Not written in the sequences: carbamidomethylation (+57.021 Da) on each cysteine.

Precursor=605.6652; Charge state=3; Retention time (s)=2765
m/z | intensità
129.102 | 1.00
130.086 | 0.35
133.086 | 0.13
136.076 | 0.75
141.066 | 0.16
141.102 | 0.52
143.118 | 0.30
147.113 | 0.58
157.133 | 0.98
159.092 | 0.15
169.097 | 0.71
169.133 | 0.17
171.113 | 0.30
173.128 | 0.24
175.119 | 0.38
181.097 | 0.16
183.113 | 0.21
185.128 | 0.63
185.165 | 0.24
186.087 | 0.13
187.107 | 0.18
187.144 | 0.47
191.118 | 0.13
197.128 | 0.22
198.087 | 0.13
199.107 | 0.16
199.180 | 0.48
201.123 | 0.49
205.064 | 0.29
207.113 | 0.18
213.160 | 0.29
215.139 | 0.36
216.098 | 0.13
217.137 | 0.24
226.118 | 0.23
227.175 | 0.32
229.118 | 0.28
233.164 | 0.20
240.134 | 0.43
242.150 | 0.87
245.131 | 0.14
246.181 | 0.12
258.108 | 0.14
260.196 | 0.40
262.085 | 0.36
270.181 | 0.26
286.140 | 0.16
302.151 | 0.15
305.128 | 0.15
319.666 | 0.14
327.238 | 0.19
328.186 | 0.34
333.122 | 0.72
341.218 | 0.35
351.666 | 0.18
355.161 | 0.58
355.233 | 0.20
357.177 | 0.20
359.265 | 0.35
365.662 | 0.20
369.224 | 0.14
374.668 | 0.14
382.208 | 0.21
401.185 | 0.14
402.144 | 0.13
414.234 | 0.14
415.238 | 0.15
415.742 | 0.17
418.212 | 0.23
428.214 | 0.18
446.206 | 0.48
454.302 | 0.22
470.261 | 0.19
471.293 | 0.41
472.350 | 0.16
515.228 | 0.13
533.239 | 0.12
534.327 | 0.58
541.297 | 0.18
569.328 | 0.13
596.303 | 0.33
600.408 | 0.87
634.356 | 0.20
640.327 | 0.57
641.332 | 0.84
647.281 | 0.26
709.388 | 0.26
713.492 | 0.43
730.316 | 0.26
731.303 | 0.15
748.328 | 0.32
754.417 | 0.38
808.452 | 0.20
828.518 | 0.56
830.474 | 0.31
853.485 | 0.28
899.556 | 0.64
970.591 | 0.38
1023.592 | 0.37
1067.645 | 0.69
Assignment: M[+15.9949]GGALSNTPAADLGAIVIK, probability 0.99
Mods: oxidation on M1
Molecular formula: C78H135N21O26S
Calculated mass: 1813.9608 Da
Intensity explained: 44%
Bonds covered: 16 of 18
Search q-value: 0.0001
Observed mass: 1813.974 Da
Residues whose order the peaks leave open: M1-G2, G14-A15
Labelled peaks: 147.113 y1 | 260.196 y2 | 359.265 y3 | 472.350 y4 | 600.408 y6 | 713.492 y7 | 828.518 y8 | 899.556 y9 | 970.591 y10 | 1067.645 y11 | 534.327 y11^2 | 205.064 b2 | 262.085 b3 | 333.122 b4 | 446.206 b5 | 533.239 b6 | 647.281 b7 | 748.328 b8 | 129.102 y1-H2O | 130.086 y1-NH3 | 141.066 b2-CH4SO | 198.087 b3-CH4SO | 382.208 b5-CH4SO | 515.228 b6-H2O | 730.316 b8-H2O | 731.303 b8-NH3 | 305.128 a4 | 418.212 a5 | 186.087 int GGA | 240.134 int PAA | 242.150 int GAL | 258.108 int AAD | 286.140 int DLG | 341.218 int GAIV | 355.161 int PAAD | 355.233 int LGAI | 357.177 int ADLG

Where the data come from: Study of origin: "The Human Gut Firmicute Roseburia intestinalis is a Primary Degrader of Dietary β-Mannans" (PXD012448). Material from Roseburia intestinalis L1-82 was analysed. Sample details: strain: L1-82; genome: PRJNA30005; medium: YCFA with 0.5% glucose; time: mid-exponential phase. The peptides result from digestion with trypsin. Fragmentation: HCD; instrument: Q Exactive.